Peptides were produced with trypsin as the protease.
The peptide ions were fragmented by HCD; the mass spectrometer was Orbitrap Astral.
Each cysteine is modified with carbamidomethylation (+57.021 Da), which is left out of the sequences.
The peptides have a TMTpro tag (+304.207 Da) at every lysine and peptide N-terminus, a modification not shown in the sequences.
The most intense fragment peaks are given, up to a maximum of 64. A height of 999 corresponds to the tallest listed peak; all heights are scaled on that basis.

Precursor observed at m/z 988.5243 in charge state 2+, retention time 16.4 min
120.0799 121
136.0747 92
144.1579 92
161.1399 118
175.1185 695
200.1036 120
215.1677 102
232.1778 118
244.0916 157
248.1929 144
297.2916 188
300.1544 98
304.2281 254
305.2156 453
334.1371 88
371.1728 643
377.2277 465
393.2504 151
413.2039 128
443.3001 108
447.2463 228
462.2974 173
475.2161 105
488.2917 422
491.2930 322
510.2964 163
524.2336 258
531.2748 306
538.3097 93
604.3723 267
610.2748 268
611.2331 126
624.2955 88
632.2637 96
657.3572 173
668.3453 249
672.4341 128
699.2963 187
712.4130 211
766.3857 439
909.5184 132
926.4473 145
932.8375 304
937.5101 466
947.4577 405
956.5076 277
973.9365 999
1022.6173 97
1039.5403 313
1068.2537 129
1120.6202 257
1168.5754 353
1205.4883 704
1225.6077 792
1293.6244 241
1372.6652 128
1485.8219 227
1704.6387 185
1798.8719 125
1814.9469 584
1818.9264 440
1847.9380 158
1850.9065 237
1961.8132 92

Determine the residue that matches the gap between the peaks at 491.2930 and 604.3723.
gap=113.0793; residue=leucine or isoleucine (L/I); residue mass=113.0841

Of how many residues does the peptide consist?
13 amino acid residues.

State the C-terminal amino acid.
Residue: arginine (R).

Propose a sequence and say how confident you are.
WLFGELPLCYFAR
Reliability: 0.99
Could also be: none in contention

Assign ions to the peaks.
175.1185 y1+, 926.4473 y7+, 1039.5403 y8+, 1168.5754 y9+, 1225.6077 y10+, 1372.6652 y11+, 491.2930 b1+, 604.3723 b2+, 937.5101 b5+, 699.2963 y5-NH3+, 909.5184 a5+, 300.1544 internal GEL, 334.1371 internal FGE, 371.1728 internal PLC, 120.0799 F immonium, 136.0747 Y immonium, 305.2156 tag ion

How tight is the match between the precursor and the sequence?
Referenced to the computed m/z of 988.5248, the error is -0.5 ppm.

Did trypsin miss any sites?
No, none.

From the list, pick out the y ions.
y1, y7, y8, y9, y10 and y11.